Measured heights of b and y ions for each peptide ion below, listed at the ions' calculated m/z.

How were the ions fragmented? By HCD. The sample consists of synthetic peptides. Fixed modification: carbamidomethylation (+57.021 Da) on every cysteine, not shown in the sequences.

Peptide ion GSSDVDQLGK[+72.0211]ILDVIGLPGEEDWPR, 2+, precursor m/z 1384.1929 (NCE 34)
175.119 / 25% "y1"; 272.172 / 21% "y2"; 458.251 / 52% "y3"; 888.385 / 7% "y7"; 985.437 / 100% "y8";
1059.495 / 12% "b10"; 1098.521 / 7% "y9"; 1155.543 / 57% "y10"; 1268.627 / 17% "y11"; 1367.695 / 8% "y12";
1482.722 / 10% "y13"; 1595.806 / 14% "y14"

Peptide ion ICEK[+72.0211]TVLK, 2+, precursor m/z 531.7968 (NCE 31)
147.113 / 100% "y1"; 260.197 / 3% "y2"; 330.718 / 1% "y5^2"; 359.265 / 35% "y3"; 395.239 / 1% "y6^2";
460.313 / 30% "y4"; 603.281 / 5% "b4"; 660.429 / 21% "y5"; 789.472 / 63% "y6"; 916.481 / 1% "b7"

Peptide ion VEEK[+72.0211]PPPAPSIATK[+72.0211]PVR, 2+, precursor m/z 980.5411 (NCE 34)
175.119 / 29% "y1"; 229.118 / 17% "b2"; 358.161 / 5% "b3"; 371.240 / 10% "y3"; 520.809 / 13% "y9^2";
558.277 / 3% "b4"; 604.854 / 4% "y11^2"; 653.380 / 91% "y12^2"; 672.404 / 4% "y5"; 701.906 / 52% "y13^2";
743.441 / 7% "y6"; 943.557 / 3% "y8"; 1040.610 / 43% "y9"; 1111.647 / 8% "y10"; 1208.700 / 43% "y11";
1305.753 / 51% "y12"; 1402.805 / 100% "y13"

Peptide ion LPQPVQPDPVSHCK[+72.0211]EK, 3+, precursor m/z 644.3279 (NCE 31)
147.113 / 57% "y1"; 211.144 / 34% "b2"; 276.155 / 7% "y2"; 339.203 / 26% "b3"; 535.324 / 1% "b5";
663.382 / 15% "b6"; 875.462 / 100% "b8"; 892.935 / 82% "b15^2"; 959.461 / 3% "y7"; 1171.541 / 3% "y9"

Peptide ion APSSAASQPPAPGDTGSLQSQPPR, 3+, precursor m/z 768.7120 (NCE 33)
169.097 / 28% "b2"; 175.119 / 23% "y1"; 256.129 / 95% "b3"; 343.161 / 13% "b4"; 369.224 / 7% "y3";
414.198 / 100% "b5"; 485.235 / 20% "b6"; 572.267 / 14% "b7"; 894.432 / 18% "b10"; 965.469 / 32% "b11";
1242.607 / 5% "y12"; 1392.639 / 82% "b16"

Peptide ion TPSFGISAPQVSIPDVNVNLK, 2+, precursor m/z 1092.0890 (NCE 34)
147.113 / 12% "y1"; 199.108 / 18% "b2"; 260.197 / 7% "y2"; 286.140 / 9% "b3"; 374.240 / 22% "y3";
433.208 / 5% "b4"; 473.308 / 10% "y4"; 490.230 / 14% "b5"; 587.351 / 21% "y5"; 603.314 / 14% "b6";
686.420 / 22% "y6"; 690.346 / 8% "b7"; 761.383 / 11% "b8"; 801.446 / 3% "y7"; 898.499 / 100% "y8";
1011.583 / 9% "y9"; 1085.563 / 5% "b11"; 1098.615 / 16% "y10"; 1197.684 / 8% "y11"; 1422.795 / 32% "y13";
1493.832 / 4% "y14"; 1580.864 / 4% "y15"